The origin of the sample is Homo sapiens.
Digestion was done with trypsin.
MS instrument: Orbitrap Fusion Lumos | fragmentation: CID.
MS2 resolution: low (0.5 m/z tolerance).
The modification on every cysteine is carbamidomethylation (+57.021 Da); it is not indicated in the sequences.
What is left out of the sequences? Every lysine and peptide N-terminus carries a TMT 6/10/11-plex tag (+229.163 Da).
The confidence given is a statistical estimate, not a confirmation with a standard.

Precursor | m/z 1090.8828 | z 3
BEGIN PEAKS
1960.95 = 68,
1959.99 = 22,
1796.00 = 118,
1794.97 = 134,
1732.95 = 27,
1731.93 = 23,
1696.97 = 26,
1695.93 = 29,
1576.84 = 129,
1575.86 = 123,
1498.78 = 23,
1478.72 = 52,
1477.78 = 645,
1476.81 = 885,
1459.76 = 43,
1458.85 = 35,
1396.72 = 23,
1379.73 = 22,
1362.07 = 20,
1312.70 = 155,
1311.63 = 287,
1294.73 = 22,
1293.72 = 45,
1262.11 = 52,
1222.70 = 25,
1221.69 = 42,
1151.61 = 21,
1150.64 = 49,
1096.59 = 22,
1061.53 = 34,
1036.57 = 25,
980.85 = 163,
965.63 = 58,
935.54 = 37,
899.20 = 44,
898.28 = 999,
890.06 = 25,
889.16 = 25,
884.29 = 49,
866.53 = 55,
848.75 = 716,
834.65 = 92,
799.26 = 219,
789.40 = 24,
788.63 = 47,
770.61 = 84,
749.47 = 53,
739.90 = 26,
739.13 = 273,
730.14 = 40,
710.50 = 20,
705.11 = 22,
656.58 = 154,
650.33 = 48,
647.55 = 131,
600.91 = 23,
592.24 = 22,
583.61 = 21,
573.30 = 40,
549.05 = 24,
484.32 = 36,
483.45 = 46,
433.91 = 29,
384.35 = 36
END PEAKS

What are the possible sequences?
VEDHGVVMSQPMGVVPGTANTSVVTSGETR - confident, 99%

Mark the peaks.
384.35 -> b5++; 433.91 -> b6++; 483.45 -> b7++; 549.05 -> b8++; 573.30 -> b3+; 647.55 -> b10-H2O++; 650.33 -> y6+; 656.58 -> b10++; 705.11 -> b11++; 710.50 -> b4+; 739.13 -> y15++; 770.61 -> b12++; 788.63 -> y16++; 799.26 -> b13++; 848.75 -> b14++; 889.16 -> b15-H2O++; 898.28 -> b15++; 935.54 -> y9+; 965.63 -> b7+; 980.85 -> y20++; 1036.57 -> y10+; 1096.59 -> b8+; 1150.64 -> y11+; 1151.61 -> y11+ 13C; 1221.69 -> y12+; 1222.70 -> y12+ 13C; 1293.72 -> b10-H2O+; 1311.63 -> b10+; 1312.70 -> b10+ 13C; 1379.73 -> y14+; 1458.85 -> y15-H2O+; 1459.76 -> y15-NH3+; 1476.81 -> y15+; 1477.78 -> y15+ 13C; 1575.86 -> y16+; 1576.84 -> y16+ 13C; 1695.93 -> b14+; 1696.97 -> b14+ 13C; 1731.93 -> y18+; 1732.95 -> y18+ 13C; 1794.97 -> b15+; 1796.00 -> b15+ 13C; 1959.99 -> y20+

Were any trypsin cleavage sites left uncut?
No missed sites.

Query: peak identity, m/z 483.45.
At m/z 483.45: b7++, corresponding to the first 7 residues (VEDHGVV), charge 2+.

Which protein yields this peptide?
Nuclear receptor corepressor 1 (NCOR1, O75376), residues 2279 to 2308.